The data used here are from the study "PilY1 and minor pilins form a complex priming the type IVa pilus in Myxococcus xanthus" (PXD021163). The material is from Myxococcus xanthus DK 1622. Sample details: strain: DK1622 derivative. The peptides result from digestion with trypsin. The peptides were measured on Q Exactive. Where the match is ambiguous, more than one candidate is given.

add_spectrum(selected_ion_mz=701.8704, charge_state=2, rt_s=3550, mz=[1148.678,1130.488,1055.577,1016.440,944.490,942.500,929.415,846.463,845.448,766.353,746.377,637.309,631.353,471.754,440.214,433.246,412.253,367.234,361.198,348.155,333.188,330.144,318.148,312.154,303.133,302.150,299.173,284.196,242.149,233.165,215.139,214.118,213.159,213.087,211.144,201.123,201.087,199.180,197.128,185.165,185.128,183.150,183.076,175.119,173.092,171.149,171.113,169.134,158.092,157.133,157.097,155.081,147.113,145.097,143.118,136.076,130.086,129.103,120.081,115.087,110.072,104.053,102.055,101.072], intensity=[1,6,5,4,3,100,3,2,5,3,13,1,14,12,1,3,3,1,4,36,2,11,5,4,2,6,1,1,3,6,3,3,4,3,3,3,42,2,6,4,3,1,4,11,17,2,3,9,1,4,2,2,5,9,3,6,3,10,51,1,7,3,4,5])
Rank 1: EAFLPVDAQVSAR (confidence 99%)
Mods: none
Elemental formula: C62H99N17O20
Monoisotopic mass: 1401.7252 Da
Precursor mass error: +0.7 ppm
Explained intensity: 72%
From protein: Conserved domain protein (MXAN_2850, Q1D8G2)
Protein's organism: Myxococcus xanthus
Precursor neutral mass: 1401.726 Da
Residues the ladder does not order: E1-A2, A8-V10, S11-A12
Labelled peaks: 101.072: immonium Q | 102.055: a1 | 120.081: immonium F | 158.092: y1-NH3 | 169.134: internal PV-CO | 173.092: a2 | 175.119: y1 | 183.076: b2-H2O | 183.150: internal LP-CO | 197.128: internal PV | 201.087: b2 | 211.144: internal LP | 299.173: internal AQV | 312.154: internal PVD | 330.144: b3-H2O | 333.188: y3 | 348.155: b3 | 471.754: y9²⁺ | 631.353: y6 | 746.377: y7 | 845.448: y8 | 942.500: y9 | 1055.577: y10